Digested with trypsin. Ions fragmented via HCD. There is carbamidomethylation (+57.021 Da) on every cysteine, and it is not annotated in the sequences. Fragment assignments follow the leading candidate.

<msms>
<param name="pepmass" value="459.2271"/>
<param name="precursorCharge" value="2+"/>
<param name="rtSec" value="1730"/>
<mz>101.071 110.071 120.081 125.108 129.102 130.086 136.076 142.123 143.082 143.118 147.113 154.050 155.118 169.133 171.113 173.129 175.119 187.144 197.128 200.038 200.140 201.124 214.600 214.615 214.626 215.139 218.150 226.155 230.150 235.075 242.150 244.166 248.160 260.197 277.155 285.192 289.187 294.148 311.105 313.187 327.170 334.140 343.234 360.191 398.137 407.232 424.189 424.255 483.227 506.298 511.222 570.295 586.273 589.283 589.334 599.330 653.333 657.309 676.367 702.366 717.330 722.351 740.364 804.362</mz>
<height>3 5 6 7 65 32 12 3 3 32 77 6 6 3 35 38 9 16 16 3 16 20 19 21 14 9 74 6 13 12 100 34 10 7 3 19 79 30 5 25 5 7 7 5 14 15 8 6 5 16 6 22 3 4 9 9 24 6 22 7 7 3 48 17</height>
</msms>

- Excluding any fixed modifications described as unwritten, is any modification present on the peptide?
  Yes, this peptide carries oxidation on M3 and oxidation on M6.

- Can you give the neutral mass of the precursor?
  916.440 Da, from (m/z − 1.00728) × 2.

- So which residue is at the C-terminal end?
  Lysine [K].

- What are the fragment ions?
  147.113 y1, 294.148 y2, 407.232 y3, 570.295 y4, 717.330 y5, 804.362 y6, 201.124 b2, 511.222 b4, 129.102 y1-H2O, 130.086 y1-NH3, 230.150 y2-CH4SO, 343.234 y3-CH4SO, 506.298 y4-CH4SO, 653.333 y5-CH4SO, 740.364 y6-CH4SO, 173.129 a2, 483.227 a4, 398.137 internal SM[+15.9949]Y, 424.189 internal M[+15.9949]YL, 136.076 immonium Y

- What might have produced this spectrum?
  LSM[+15.9949]YLM[+15.9949]K
Conf.: high
Alternatives: n/a

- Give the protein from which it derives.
  Sulfide:quinone oxidoreductase, mitochondrial (SQOR, Q9Y6N5, Homo sapiens), residues 412 to 418; it is shared, with other genes numbering 1.

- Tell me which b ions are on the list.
  b2 and b4.

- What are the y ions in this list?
  y1, y2, y3, y4, y5 and y6.

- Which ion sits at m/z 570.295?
  It is y4 at m/z 570.295: the last 4 residues (YLMK), charge 1+.